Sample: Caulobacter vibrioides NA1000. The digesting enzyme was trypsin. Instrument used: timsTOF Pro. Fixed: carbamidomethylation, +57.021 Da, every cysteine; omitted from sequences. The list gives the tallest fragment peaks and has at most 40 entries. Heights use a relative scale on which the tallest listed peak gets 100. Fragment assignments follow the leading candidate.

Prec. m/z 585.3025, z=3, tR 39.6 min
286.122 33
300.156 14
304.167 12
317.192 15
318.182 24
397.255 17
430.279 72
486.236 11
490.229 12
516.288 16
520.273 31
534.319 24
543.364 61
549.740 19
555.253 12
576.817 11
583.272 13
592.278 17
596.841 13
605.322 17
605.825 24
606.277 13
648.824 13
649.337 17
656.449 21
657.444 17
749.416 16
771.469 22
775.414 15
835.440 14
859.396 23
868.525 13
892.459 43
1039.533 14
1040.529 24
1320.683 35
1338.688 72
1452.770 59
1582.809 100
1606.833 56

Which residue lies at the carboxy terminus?
Arginine (R).

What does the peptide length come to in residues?
Its length is 16 residues.

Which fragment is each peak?
304.167: b3
317.192: y3
430.279: y4
543.364: y5
549.740: b10++
606.277: b11++
656.449: y6
771.469: y7
775.414: y14++
868.525: y8
1606.833: y15

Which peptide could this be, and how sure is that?
FGVEMHNAPDLLLAAR, probable
Further peaks fit a co-eluting peptide: ATMIEGLFGSVDHHLK (3+, m/z 585.63): y3 397.255, y4 534.319, y7 835.440, y9 1039.533, y12 1338.688, y14 1582.809